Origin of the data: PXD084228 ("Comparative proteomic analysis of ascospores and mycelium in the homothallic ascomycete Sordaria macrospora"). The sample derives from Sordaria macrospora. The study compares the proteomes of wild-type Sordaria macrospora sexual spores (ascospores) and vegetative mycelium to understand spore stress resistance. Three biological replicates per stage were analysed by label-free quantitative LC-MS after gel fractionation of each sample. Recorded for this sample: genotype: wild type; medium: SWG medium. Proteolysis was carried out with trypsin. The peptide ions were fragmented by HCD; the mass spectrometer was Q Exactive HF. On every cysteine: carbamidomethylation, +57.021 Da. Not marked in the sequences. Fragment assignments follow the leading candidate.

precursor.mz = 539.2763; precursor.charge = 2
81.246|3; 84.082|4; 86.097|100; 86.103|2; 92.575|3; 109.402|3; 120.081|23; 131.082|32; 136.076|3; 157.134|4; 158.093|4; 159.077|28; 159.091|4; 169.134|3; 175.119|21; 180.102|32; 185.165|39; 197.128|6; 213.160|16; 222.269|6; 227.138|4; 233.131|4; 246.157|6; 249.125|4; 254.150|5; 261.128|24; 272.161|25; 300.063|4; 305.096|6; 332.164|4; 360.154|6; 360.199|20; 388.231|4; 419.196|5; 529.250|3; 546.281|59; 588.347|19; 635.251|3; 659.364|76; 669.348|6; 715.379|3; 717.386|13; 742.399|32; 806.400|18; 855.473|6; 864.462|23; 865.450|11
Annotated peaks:
| m/z | ion |
|---|---|
| 86.097 | imm. L/I |
| 659.364 | y5 |
| 546.281 | y4 |
| 131.082 | a2 |
| 742.399 | y6-CH4SO |
| 159.077 | b2 |
| 272.161 | b3 |
| 261.128 | int(LM[+15.9949]) |
| 175.119 | y1 |
| 360.199 | y3 |
| 806.400 | y6 |
| 246.157 | y2 |
| 254.150 | b3-H2O |
| 419.196 | b4 |
| 233.131 | int(LM[+15.9949]-CO) |
| 159.091 | imm. W |
| 158.093 | y1-NH3 |
| 332.164 | int(ALM[+15.9949]) |
| 529.250 | y4-NH3 |
Call: SALM[+15.9949]LWNAR
Estimated probability: 0.90
Theoretical neutral mass: 1076.5437 Da; Cleavages seen: 7 of 8; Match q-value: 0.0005; Protein match: FAD-binding PCMH-type domain-containing protein (SMACR_07193, A0A8S8ZNW0); Species: Sordaria macrospora; Neutral mass: 1076.538 Da; Order taken from the database: S1-A2
Likely co-fragmented peptide: VLFETVVNR, 2+, precursor 538.81. Ions: b2 213.160, y3 388.231, y5 588.347, y6 717.386, y7 864.462